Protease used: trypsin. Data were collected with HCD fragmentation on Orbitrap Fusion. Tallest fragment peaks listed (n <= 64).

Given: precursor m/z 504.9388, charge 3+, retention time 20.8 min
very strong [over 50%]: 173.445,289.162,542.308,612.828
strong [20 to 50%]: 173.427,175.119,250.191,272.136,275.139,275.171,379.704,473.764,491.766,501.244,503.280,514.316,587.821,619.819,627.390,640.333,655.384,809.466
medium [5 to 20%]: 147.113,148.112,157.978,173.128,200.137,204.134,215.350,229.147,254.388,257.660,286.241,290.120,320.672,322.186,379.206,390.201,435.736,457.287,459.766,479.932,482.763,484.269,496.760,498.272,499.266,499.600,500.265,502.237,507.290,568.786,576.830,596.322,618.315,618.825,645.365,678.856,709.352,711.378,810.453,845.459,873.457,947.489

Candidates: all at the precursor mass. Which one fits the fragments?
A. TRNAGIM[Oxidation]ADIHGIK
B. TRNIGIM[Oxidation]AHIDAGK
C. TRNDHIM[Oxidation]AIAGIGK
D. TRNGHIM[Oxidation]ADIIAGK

B fits best. Compare the matched b and y ions: 2 for A, 12 for B, 2 for C and 4 for D.

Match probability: 99%
Fragment assignments: 147.11: y1, 204.13: y2, 275.17: y3, 390.20: y4, 503.28: y5, 640.33: y6, 320.67: y6^2+, 711.38: y7, 542.31: b5, 655.38: b6, 873.46: b8, 619.82: b11^2+, 809.47: b8-64, 496.76: b9-18^2+, 627.39: a6, 845.46: a8, 499.27: precursor-17^3+, 322.19: internal AHI, 499.60: precursor-17^3+ 13C